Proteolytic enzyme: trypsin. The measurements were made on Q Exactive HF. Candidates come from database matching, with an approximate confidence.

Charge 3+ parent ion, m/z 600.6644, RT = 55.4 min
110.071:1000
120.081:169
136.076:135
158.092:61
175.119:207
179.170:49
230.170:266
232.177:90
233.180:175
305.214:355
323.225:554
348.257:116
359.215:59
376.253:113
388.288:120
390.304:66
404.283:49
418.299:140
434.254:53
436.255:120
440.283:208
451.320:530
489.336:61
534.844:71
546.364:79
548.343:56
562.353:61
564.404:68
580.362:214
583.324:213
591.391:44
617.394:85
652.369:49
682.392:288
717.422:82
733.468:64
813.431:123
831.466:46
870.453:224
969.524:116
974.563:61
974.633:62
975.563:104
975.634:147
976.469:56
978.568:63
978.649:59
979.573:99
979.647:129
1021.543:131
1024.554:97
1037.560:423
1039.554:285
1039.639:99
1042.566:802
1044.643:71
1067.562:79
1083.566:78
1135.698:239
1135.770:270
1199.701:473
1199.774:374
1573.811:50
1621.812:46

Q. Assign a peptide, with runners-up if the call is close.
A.
1) [TMTpro]-MFVMGVNHEK[TMTpro] | 99%

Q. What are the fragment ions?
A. y(1) = 451.320, y(2) = 580.362, y(3) = 717.422, y(3)^2+ = 359.215, y(4) = 831.466, b(1) = 436.255, b(2) = 583.324, b(3) = 682.392, b(4) = 813.431, b(5) = 870.453, b(6) = 969.524, b(7) = 1083.566, y(2)-H2O = 562.353, imm(H) = 110.071, imm(F) = 120.081, intact tag = 305.214

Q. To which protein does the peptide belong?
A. Glyceraldehyde-3-phosphate dehydrogenase (Gapdh, P04797), residues 128 to 137; number of other genes with the same peptide: 9.

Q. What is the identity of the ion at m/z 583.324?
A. m/z 583.324 corresponds to b(2), i.e. the first 2 residues (MF), charge 1+.

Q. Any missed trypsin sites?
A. Missed cleavages: none.

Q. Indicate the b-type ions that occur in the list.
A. b1, b2, b3, b4, b5, b6 and b7.